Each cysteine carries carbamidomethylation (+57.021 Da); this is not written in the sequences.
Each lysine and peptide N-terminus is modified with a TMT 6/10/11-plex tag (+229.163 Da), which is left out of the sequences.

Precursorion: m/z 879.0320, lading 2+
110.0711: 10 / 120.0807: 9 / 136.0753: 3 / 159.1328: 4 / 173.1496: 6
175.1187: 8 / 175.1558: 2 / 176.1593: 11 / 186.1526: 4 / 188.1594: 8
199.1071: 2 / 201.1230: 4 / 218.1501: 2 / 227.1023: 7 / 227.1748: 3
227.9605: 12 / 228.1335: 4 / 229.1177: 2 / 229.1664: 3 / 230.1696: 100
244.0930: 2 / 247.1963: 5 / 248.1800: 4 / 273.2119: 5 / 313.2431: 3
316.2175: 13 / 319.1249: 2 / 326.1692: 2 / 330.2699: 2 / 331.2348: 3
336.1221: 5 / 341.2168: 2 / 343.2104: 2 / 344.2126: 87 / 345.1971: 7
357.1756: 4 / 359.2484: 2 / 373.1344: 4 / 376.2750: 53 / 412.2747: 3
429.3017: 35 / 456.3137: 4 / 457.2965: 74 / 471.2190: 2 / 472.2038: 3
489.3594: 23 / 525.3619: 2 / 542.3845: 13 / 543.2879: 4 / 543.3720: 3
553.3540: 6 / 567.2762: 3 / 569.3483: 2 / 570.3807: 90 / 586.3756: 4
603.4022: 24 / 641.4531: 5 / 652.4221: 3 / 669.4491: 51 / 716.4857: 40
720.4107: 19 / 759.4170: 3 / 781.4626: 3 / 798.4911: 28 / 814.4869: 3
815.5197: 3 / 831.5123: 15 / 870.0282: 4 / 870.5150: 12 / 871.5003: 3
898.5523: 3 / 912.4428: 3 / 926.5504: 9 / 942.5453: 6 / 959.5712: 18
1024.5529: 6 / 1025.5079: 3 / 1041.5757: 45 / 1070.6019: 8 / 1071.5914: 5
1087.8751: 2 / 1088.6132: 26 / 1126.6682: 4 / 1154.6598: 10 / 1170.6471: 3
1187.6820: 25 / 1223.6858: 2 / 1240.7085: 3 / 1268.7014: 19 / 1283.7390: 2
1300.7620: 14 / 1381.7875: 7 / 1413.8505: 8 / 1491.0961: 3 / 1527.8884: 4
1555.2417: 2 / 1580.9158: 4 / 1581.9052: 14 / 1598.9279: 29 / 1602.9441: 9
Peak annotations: internal-VE-CO 201.1230 | internal-LL 227.1748 | internal-LN 228.1335 | internal-VE 229.1177 | whole tag 230.1696 | internal-QD 244.0930 | a1+ 316.2175 | internal-LNL 341.2168 | b1+ 344.2126 | internal-VEQ 357.1756 | y1-NH3+ 359.2484 | internal-EQD 373.1344 | y1+ 376.2750 | a2+ 429.3017 | b2+ 457.2965 | internal-QDLN 471.2190 | internal-VEQD 472.2038 | y2+ 489.3594 | a3+ 542.3845 | b3-NH3+ 553.3540 | b3+ 570.3807 | y3-NH3+ 586.3756 | y3+ 603.4022 | a4+ 641.4531 | b4-NH3+ 652.4221 | b4+ 669.4491 | y4+ 716.4857 | b5-NH3+ 781.4626 | b5+ 798.4911 | y5-NH3+ 814.4869 | y5+ 831.5123 | precursor-H2O++ 870.0282 | precursor-NH3++ 870.5150 | a6+ 898.5523 | b6+ 926.5504 | y6-NH3+ 942.5453 | y6+ 959.5712 | b7-NH3+ 1024.5529 | b7+ 1041.5757 | y7-H2O+ 1070.6019 | y7-NH3+ 1071.5914 | y7+ 1088.6132 | a8+ 1126.6682 | b8+ 1154.6598 | y8-NH3+ 1170.6471 | y8+ 1187.6820 | a9+ 1240.7085 | b9+ 1268.7014 | y9-NH3+ 1283.7390 | y9+ 1300.7620 | b10+ 1381.7875 | y10+ 1413.8505
Peptide: NLLVEQDLNLK
Match confidence: firm
Modified residues: only the fixed ones
Elemental formula: C73[13C]8H139N17[15N]2O23
Matched intensity: 79%
Bonds covered: 10 of 10
Species: Drosophila melanogaster
Precursor neutral mass: 1756.049 Da
Residues whose order the peaks leave open: none

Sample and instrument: The sample comes from Drosophila melanogaster. Conditions of this sample: material: embryos; time: 18-24 h after egg laying; extract: anti-HA immunoprecipitation; mixed conditions: BRWD3-HA IP and Oregon-R control IP, 3 replicates each. The peptides come from proteins digested with trypsin. Tandem mass spectra were obtained on Orbitrap Fusion by means of HCD fragmentation.